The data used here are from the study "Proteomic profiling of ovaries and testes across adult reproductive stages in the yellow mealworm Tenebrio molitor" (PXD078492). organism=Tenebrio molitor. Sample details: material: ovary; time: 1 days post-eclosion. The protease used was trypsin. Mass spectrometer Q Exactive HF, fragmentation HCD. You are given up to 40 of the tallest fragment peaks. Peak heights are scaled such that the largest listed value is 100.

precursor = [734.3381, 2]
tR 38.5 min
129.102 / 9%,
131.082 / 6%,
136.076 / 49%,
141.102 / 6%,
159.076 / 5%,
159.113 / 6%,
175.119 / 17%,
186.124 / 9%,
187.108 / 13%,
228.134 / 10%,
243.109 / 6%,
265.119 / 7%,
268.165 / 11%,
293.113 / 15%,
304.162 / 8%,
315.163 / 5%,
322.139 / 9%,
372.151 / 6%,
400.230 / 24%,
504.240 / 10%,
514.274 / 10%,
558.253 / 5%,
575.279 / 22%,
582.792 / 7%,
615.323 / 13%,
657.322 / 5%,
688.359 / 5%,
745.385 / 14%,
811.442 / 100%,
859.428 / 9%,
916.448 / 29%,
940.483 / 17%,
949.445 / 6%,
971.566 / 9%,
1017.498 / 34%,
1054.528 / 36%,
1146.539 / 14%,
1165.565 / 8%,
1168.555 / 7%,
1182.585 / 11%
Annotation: 131.082 -> a(2), 136.076 -> Imm-Y, 159.076 -> b(2), 175.119 -> y(1), 265.119 -> int YE-CO, 293.113 -> int YE, 304.162 -> y(2), 322.139 -> b(3), 504.240 -> y(4), 558.253 -> y(5)-NH3, 575.279 -> y(5), 688.359 -> y(6), 745.385 -> y(7), 859.428 -> y(8), 916.448 -> y(9), 1017.498 -> y(10), 1146.539 -> y(11)
Leading candidate: SAYETGNGIAAEER
P(correct): 0.99
Next best: n/a
PTMs: none; Calculated monoisotopic mass: 1466.6638 Da; Precursor mass error: -1.4 ppm; Matched intensity: 44%; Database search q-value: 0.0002; Source protein: Uncharacterized protein (GEV33_012710, A0A8J6H9U5); Residues whose order the peaks leave open: S1-A2, A11-E12